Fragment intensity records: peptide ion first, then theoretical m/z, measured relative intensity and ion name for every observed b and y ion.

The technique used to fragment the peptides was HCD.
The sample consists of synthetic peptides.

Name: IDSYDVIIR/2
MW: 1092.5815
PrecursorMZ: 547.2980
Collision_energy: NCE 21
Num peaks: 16
175.1190 10 y1
229.1183 96 b2
288.2030 12 y2
316.1503 19 b3
401.2871 22 y3
479.2137 3 b4
490.7560 2 y8^2
500.3555 17 y4
594.2406 5 b5
615.3824 48 y5
693.3090 5 b6
778.4457 20 y6
806.3931 3 b7
865.4778 100 y7
919.4771 1 b8
980.5048 42 y8

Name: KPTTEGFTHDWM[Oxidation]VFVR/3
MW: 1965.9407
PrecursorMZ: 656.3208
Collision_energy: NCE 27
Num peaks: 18
175.1190 13 y1
226.1550 27 b2
421.2558 7 y3
500.2484 13 b9^2
520.3242 13 y4
553.2660 20 y8^2
557.7618 40 b10^2
667.3596 13 y5
705.8348 13 y11^2
724.3192 7 b12^2
761.3828 7 b7
770.3561 7 y12^2
820.8799 20 y13^2
853.4389 20 y6
862.4305 20 b8
871.4037 47 y14^2
919.9302 100 y15^2
968.4658 27 y7

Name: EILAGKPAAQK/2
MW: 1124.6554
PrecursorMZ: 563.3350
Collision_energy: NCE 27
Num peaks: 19
147.1128 12 y1
243.1339 59 b2
275.1714 5 y2
346.2085 3 y3
350.2110 3 y7^2
356.2180 24 b3
385.7296 17 y8^2
427.2551 8 b4
442.2716 100 y9^2
484.2766 2 b5
498.8137 12 y10^2
514.2984 41 y5
612.3715 2 b6
642.3933 8 y6
699.4148 62 y7
770.4519 65 y8
851.4985 3 b9
883.5359 55 y9
979.5571 6 b10

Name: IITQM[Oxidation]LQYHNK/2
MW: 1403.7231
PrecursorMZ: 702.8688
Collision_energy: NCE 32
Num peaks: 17
147.1128 19 y1
227.1754 100 b2
261.1557 68 y2
328.2231 15 b3
398.2146 73 y3
475.2317 6 y7^2
539.2609 6 y8^2
561.2780 67 y4
589.7848 64 y9^2
603.3171 11 b5
646.3268 23 y10^2
689.3365 37 y5
802.4206 61 y6
949.4560 63 y7
1007.5230 7 b8
1077.5146 19 y8
1178.5623 85 y9

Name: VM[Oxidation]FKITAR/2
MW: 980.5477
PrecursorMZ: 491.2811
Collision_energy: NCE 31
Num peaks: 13
175.1190 10 y1
246.1561 3 y2
247.1111 18 b2
294.6950 6 y5^2
347.2037 21 y3
368.2292 13 y6^2
394.1795 4 b3
441.7469 43 y7^2
460.2878 49 y4
588.3828 39 y5
635.3585 2 b5
735.4512 100 y6
882.4866 4 y7

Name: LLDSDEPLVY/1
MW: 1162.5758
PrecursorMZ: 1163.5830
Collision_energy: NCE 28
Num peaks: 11
182.0812 3 y1
227.1754 6 b2
281.1496 15 y2
342.2024 6 b3
491.2864 100 y4
544.2613 11 b5
620.3290 5 y5
673.3039 30 b6
770.3567 23 b7
883.4407 37 b8
982.5092 40 b9

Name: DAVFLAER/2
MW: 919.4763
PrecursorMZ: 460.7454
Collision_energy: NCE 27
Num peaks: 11
175.1190 6 y1
187.0713 40 b2
286.1397 23 b3
304.1616 3 y2
318.1792 3 y5^2
367.7134 3 y6^2
375.1987 21 y3
433.2082 3 b4
488.2827 42 y4
635.3511 100 y5
734.4196 20 y6

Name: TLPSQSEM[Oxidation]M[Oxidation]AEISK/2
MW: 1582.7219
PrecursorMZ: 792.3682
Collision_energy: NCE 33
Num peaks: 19
147.1128 11 y1
215.1390 14 b2
234.1448 40 y2
347.2289 18 y3
476.2715 7 y4
529.2307 6 y9^2
547.3086 7 y5
593.2599 5 y10^2
636.7759 4 y11^2
685.3023 100 y12^2
694.3440 5 y6
741.8444 2 y13^2
841.3794 8 y7
970.4220 6 y8
1057.4540 20 y9
1108.4650 1 b10
1185.5126 5 y10
1272.5447 11 y11
1369.5974 13 y12

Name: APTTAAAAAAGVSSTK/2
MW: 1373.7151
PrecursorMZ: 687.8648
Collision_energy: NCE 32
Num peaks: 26
147.1128 6 y1
169.0972 41 b2
248.1605 9 y2
270.1448 24 b3
371.1925 34 b4
422.2245 44 y4
442.2296 38 b5
467.2536 3 y11^2
513.2667 28 b6
521.2930 10 y5
578.3144 41 y6
584.3038 16 b7
649.3515 43 y7
652.3463 15 y15^2
655.3409 10 b8
720.3887 56 y8
726.3781 5 b9
791.4258 73 y9
797.4152 2 b10
854.4366 3 b11
862.4629 85 y10
933.5000 100 y11
1004.5371 50 y12
1105.5848 38 y13
1206.6324 31 y14
1303.6852 1 y15

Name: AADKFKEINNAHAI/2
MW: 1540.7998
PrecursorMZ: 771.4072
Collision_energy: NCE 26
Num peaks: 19
340.1979 15 y3
386.2034 7 b4
533.2719 14 b5
639.3209 11 y6
642.8566 18 y11^2
661.3668 7 b6
670.3413 72 b12^2
700.3701 7 y12^2
705.8599 100 b13^2
735.8886 3 y13^2
752.4050 6 y7
790.4094 3 b7
881.4476 17 y8
903.4935 9 b8
1009.5425 14 y9
1017.5364 5 b9
1131.5793 6 b10
1156.6110 16 y10
1202.6165 16 b11

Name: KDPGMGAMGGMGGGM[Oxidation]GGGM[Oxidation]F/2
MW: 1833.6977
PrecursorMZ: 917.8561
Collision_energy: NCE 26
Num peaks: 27
244.1292 89 b2
313.1216 49 y2
370.1431 23 y3
398.2034 14 b4
484.1860 58 y5
529.2439 60 b5
586.2654 24 b6
631.2214 20 y6
657.3025 62 b7
688.2429 36 y7
745.2643 22 y8
761.7989 51 b18^2
788.3430 100 b8
802.2858 79 y9
835.3166 75 b19^2
845.3644 31 b9
902.3859 26 b10
933.3263 23 y10
990.3478 24 y11
1033.4264 94 b11
1047.3693 68 y12
1090.4479 36 b12
1147.4692 30 b13
1178.4098 26 y13
1204.4907 21 b14
1306.4683 21 y15
1351.5261 23 b15

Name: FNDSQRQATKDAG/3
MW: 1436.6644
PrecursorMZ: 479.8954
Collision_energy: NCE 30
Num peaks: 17
147.0764 4 y2
262.1186 18 b2
374.6723 3 b6^2
377.1456 4 b3
390.1983 12 y4
423.7250 8 y8^2
474.2201 7 b8^2
487.7543 10 y9^2
491.2460 11 y5
531.2703 36 y10^2
562.2831 5 y6
588.7914 92 b10^2
645.8053 100 y12^2
646.3049 68 b11^2
690.3417 2 y7
846.4428 1 y8
1061.5334 1 y10

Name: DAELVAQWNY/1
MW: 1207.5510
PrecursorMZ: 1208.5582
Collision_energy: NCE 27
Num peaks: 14
187.0713 6 b2
296.1241 8 y2
316.1139 53 b3
429.1980 100 b4
482.2034 25 y3
528.2664 72 b5
599.3035 51 b6
610.2620 14 y4
681.2991 9 y5
727.3621 27 b7
780.3675 4 y6
893.4516 2 y7
913.4414 39 b8
1027.4844 6 b9